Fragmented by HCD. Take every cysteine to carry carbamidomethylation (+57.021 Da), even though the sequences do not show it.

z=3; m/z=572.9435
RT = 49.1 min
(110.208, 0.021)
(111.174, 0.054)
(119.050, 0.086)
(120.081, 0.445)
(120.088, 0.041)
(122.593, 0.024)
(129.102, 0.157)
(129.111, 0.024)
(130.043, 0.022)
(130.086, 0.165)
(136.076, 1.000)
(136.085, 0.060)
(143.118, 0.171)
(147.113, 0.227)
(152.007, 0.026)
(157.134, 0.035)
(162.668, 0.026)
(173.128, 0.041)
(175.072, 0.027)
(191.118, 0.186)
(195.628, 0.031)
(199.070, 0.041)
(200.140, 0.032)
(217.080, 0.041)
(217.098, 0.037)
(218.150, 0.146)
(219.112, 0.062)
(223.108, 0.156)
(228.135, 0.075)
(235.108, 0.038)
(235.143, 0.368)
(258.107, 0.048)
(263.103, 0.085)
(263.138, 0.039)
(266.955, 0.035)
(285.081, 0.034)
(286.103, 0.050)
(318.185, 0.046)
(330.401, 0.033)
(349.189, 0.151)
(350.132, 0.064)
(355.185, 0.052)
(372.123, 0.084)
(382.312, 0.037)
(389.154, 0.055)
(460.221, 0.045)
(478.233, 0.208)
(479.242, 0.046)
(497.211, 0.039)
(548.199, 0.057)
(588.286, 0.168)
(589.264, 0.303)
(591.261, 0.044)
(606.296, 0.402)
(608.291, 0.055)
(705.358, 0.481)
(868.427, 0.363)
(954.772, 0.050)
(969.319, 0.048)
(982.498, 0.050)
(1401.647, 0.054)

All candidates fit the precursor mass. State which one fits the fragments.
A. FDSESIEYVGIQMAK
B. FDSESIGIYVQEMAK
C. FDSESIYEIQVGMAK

Answer: B

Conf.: very high, 99%
Peak annotations: 136.076: immonium Y, 705.358: y(6), 120.081: immonium F, 606.296: y(5), 235.143: YV-28 internal, 868.427: y(7), 589.264: y(5)-17, 147.113: y(1), 478.233: y(4), 588.286: y(5)-18, 130.086: y(1)-17, 129.102: y(1)-18, 349.189: y(3), 218.150: y(2), 263.103: b(2), 228.135: VQ internal, 350.132: b(3), 548.199: b(5)-18, 258.107: QE internal, 460.221: y(4)-18, 199.070: SE-18 internal, 217.080: SE internal, 263.138: YV internal, 235.108: a(2), 200.140: y(2)-18